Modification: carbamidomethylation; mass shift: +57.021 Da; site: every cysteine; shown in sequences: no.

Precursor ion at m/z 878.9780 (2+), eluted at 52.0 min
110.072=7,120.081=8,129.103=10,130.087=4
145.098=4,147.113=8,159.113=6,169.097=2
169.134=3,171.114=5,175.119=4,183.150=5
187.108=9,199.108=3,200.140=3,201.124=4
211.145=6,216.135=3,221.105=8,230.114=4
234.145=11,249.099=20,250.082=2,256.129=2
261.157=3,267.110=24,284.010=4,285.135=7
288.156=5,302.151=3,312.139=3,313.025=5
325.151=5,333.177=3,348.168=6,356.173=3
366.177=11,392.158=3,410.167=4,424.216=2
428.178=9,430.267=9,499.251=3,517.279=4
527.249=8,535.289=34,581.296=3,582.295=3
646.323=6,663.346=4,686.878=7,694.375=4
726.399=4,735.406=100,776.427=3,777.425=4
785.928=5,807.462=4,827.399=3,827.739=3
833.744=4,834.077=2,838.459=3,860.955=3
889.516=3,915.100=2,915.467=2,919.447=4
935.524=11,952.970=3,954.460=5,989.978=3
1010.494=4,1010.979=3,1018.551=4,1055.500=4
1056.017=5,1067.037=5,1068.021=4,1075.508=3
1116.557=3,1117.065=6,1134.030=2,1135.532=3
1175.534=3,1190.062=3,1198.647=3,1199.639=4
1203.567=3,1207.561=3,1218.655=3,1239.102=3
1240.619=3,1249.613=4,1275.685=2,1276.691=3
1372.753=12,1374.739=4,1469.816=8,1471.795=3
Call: SVTPPGSLELLQPGFSK
Estimated confidence: 99%
Monoisotopic mass: 1755.9407 Da; Precursor mass error: +0.4 ppm; Protein's organism: Homo sapiens; Residues the ladder does not order: S1-V2, G6-L8, P13-F15
Ions assigned: 147.113 [y(1)], 234.145 [y(2)], 535.289 [y(5)], 663.346 [y(6)], 776.427 [y(7)], 889.516 [y(8)], 1018.551 [y(9)], 1275.685 [y(12)], 1372.753 [y(13)], 686.878 [y(13)++], 1469.816 [y(14)], 735.406 [y(14)++], 785.928 [y(15)++], 187.108 [b(2)], 288.156 [b(3)], 129.103 [y(1)-H2O], 130.087 [y(1)-NH3], 216.135 [y(2)-H2O], 517.279 [y(5)-H2O], 646.323 [y(6)-NH3], 726.399 [y(14)-H2O++], 777.425 [y(15)-NH3++], 169.097 [b(2)-H2O], 159.113 [a(2)], 171.114 [int(TP-CO)], 199.108 [int(TP)], 201.124 [int(VT)], 302.151 [int(PGF)], 581.296 [int(PPGSLE)], 120.081 [immonium F], 1276.691 [y(12) isotope]

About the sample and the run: Biological source: Homo sapiens. Spectra were acquired by HCD fragmentation.